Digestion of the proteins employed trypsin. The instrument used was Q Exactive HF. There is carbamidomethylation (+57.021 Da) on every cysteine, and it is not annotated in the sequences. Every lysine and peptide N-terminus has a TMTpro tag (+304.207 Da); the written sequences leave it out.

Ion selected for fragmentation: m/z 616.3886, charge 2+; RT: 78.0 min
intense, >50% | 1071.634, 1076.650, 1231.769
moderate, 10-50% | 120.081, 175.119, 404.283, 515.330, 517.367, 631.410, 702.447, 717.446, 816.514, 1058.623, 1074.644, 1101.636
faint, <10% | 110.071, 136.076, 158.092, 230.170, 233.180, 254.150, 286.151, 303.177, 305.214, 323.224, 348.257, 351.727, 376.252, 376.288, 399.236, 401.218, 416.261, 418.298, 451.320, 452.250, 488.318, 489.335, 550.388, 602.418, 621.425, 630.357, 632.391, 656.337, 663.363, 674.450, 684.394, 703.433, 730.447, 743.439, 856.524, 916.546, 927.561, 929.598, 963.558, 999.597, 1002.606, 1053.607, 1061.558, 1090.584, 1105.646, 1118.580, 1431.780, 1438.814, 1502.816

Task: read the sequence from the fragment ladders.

Neutral precursor mass: 1230.763 Da, from m/z 616.3886 at charge 2+.

The y ladder begins at 19.018 (water plus a proton) and is read from the C-terminus:
y1 175.119: +156.101 = R
y2 303.177: +128.058 = Q
y3 416.261: +113.084 = L/I
y4 515.330: +99.069 = V
y5 630.357: +115.027 = D
y6 743.439: +113.082 = L/I
y7 856.524: +113.085 = L/I
MH+ - last y ion: 375.25 = A with the terminal +304.21

b ladder from the N-terminus, baseline proton = 1.007:
b1 376.252: +375.245 = A with the terminal +304.21
b2 489.335: +113.083 = L/I
b3 602.418: +113.083 = L/I
b4 717.446: +115.028 = D
b5 816.514: +99.068 = V
b6 929.598: +113.084 = L/I
From the last b ion to the whole peptide (MH+ - H2O): 284.16 = a gap that fits Q + R (order open)

Assigned peptide ALLDVLQR, theoretical mass 1230.762 Da. Caveat: nothing in these steps tells L from I.

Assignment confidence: 99%
Assignments: {"y1-NH3": 158.092, "y1": 175.119, "y2-NH3": 286.151, "y2": 303.177, "tag ion": 305.214, "a1": 348.257, "b1": 376.252, "y3-NH3": 399.236, "y3": 416.261, "b2": 489.335, "y4": 515.330, "b3": 602.418, "y5": 630.357, "b4": 717.446, "y6": 743.439, "b5": 816.514, "y7": 856.524, "b6": 929.598, "precursor": 1231.769}